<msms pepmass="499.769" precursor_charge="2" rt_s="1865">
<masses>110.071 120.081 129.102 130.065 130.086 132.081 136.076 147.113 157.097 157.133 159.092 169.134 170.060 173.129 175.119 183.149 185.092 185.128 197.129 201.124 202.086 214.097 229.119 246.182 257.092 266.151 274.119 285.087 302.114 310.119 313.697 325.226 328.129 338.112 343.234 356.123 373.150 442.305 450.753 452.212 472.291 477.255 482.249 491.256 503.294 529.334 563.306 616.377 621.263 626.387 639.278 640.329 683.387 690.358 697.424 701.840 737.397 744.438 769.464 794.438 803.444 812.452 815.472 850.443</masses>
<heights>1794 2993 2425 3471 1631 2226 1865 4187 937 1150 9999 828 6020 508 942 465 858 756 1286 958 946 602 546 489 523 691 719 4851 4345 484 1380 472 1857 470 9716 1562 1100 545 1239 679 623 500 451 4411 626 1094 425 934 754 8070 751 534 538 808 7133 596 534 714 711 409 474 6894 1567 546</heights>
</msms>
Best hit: WDAPSVPVK (99%)
PTMs: none | Elemental formula: C47H71N11O13 | Share of listed intensity explained: 58% | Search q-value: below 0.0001
Labelled peaks:
147.113: y1
246.182: y2
343.234: y3
442.305: y4
529.334: y5
626.387: y6
313.697: y6++
697.424: y7
812.452: y8
302.114: b2
373.150: b3
129.102: y1-H2O
130.086: y1-NH3
325.226: y3-H2O
794.438: y8-H2O
274.119: a2
491.256: precursor-NH3++
157.097: internal PS-CO
169.134: internal VP-CO
185.092: internal PS
197.129: internal VP
159.092: immonium W

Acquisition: Taxon: Scophthalmus maximus. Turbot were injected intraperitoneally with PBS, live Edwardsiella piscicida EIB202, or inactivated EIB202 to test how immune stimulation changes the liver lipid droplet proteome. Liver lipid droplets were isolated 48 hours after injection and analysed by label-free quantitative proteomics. Conditions of this sample: material: liver lipid droplets; time: 48 hours post-injection; treatment: PBS injection (control). For digestion, trypsin was used. The instrument was Q Exactive HF, and the fragmentation method was HCD.